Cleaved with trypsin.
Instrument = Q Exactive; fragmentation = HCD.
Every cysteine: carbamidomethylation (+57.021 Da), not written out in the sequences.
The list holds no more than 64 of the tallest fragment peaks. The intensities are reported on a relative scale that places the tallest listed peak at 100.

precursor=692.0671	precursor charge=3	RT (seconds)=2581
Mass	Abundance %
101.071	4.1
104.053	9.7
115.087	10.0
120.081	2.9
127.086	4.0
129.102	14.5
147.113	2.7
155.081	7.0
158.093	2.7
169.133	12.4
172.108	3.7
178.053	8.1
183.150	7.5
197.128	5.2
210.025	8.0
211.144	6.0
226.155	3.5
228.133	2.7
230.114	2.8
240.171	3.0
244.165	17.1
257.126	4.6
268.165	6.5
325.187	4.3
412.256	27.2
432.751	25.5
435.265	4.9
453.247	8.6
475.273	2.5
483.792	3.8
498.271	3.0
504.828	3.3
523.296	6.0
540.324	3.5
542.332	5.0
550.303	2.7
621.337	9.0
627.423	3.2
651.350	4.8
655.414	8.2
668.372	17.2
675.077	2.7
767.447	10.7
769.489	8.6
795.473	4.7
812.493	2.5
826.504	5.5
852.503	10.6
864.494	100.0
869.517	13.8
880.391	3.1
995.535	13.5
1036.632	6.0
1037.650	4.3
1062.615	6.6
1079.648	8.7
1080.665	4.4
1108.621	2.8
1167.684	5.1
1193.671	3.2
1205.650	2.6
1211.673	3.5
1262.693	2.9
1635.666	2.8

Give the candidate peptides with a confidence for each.
KLATQLR[Deamidated]GPLMPVQQPAPK
Confidence: probable, 90%

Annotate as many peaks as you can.
147.113 y1 | 244.165 y2 | 412.256 y4 | 668.372 y6 | 767.447 y7 | 864.494 y8 | 432.751 y8^2+ | 995.535 y9 | 498.271 y9^2+ | 1108.621 y10 | 1262.693 y12 | 542.332 b5 | 655.414 b6 | 812.493 b7 | 869.517 b8 | 435.265 b8^2+ | 483.792 b9^2+ | 1079.648 b10 | 129.102 y1-18 | 226.155 y2-18 | 651.350 y6-17 | 795.473 b7-17 | 852.503 b8-17 | 475.273 b9-17^2+ | 1193.671 b11-17 | 627.423 a6 | 127.086 int GP-28 | 155.081 int GP | 169.133 int PV-28 | 183.150 int PL-28 | 197.128 int PV | 211.144 int PL | 228.133 int VQ | 230.114 int TQ | 257.126 int QQ | 268.165 int GPL | 325.187 int PVQ | 453.247 int PVQQ | 621.337 int PVQQPA | 101.071 imm Q | 104.053 imm M